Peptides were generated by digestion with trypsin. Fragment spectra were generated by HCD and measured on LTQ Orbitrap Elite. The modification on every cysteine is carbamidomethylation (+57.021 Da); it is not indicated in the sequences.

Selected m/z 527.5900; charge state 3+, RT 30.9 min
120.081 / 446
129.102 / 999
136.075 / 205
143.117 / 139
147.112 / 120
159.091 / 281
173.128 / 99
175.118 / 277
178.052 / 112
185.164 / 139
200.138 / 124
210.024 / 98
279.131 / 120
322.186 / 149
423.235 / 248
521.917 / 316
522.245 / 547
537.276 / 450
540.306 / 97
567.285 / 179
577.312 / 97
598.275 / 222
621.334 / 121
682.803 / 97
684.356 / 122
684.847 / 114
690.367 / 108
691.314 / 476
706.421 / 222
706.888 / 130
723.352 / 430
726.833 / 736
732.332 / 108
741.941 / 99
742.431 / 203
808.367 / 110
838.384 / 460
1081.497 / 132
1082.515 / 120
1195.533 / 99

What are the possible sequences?
KAWNDKDWNTFR, 0.99

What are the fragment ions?
y11++ at 726.833, y10++ at 691.314, y6 at 838.384, y4 at 537.276, imm(F) at 120.081, y5 at 723.352, parent-NH3+++ at 521.917, imm(W) at 159.091, y1 at 175.118, y3 at 423.235, y9++ at 598.275, y2 at 322.186, y8 at 1081.497, b2 at 200.138, y9 at 1195.533, y10-NH3++ at 682.803

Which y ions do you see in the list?
y1, y2, y3, y4, y5, y6, y8, y9, y10 and y11.

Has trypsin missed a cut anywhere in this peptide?
The peptide has 2, after K1 and K6.